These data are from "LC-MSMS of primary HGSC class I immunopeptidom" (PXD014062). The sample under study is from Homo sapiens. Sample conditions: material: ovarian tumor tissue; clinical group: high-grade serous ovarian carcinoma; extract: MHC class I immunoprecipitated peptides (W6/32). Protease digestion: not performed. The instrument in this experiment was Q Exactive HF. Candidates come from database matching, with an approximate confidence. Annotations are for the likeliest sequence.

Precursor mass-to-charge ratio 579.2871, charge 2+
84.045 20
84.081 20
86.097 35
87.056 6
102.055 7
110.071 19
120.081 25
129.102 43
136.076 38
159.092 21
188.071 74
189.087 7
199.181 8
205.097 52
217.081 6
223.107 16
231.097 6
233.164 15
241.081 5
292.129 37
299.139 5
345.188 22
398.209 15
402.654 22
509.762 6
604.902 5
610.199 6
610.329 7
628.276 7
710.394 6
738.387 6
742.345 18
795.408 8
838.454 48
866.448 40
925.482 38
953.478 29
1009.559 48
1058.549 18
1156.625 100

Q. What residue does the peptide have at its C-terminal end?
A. Tryptophan [W].

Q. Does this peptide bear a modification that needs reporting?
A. No, none.

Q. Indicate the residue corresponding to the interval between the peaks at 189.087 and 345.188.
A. Observed 156.101, residue mass 156.101, matched to arginine (R).

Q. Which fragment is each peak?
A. y(1) 205.10, y(2) 292.13, b(2) 189.09, b(3) 345.19, b(6) 610.33, b(7) 738.39, b(8) 795.41, b(8)++ 398.21, b(9) 866.45, b(10) 953.48, a(7) 710.39, a(9) 838.45, a(10) 925.48, Imm-Q-NH3 84.05, Imm-W 159.09

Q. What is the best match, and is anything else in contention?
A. TSRPPAQGASW
Confidence: 99%

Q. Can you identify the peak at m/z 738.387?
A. m/z 738.387: b(7), the first 7 residues (TSRPPAQ), charge 1+.